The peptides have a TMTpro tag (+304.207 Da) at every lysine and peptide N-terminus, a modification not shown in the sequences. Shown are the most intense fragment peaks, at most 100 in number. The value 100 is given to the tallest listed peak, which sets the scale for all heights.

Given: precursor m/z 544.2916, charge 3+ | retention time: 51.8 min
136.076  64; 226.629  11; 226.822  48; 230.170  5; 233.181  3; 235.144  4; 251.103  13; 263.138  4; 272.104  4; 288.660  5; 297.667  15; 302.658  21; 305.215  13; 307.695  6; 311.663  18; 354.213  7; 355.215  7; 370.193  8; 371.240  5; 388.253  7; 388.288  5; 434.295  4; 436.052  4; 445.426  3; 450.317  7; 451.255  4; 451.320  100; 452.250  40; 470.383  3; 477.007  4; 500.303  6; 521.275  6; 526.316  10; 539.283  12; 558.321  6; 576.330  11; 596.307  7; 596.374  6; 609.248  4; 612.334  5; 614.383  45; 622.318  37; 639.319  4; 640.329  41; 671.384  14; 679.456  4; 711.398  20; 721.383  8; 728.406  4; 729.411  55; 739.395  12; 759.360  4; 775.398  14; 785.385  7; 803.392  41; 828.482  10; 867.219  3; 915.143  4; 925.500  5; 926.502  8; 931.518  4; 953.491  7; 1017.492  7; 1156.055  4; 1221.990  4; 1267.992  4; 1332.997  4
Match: M[Oxidation]STYVDYK
Assignment confidence: 99%
Competing matches: none in contention
Modifications: oxidation on M1
Cleavages seen: 7 of 7
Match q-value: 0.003
Specificity: one end was not made by the enzyme
Residues the ladder does not order: none
Explained peaks:
mz,ion
451.320,y1 +K
614.383,y2 +Y
307.695,y2++
729.411,y3 +D
828.482,y4 +V
452.250,b1 +M[Oxidation]
539.283,b2 +S
640.329,b3 +T
803.392,b4 +Y
1017.492,b6 +VD
434.295,y1-NH3
596.374,y2-H2O
711.398,y3-H2O
521.275,b2-H2O
576.330,b3-CH4SO
622.318,b3-H2O
739.395,b4-CH4SO
785.385,b4-H2O
953.491,b6-CH4SO
612.334,a3
775.398,a4
235.144,internal YV-CO
263.138,internal YV
136.076,immonium Y
305.215,cleaved tag

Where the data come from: The sample was digested using trypsin. MS/MS acquired on Orbitrap Fusion Lumos.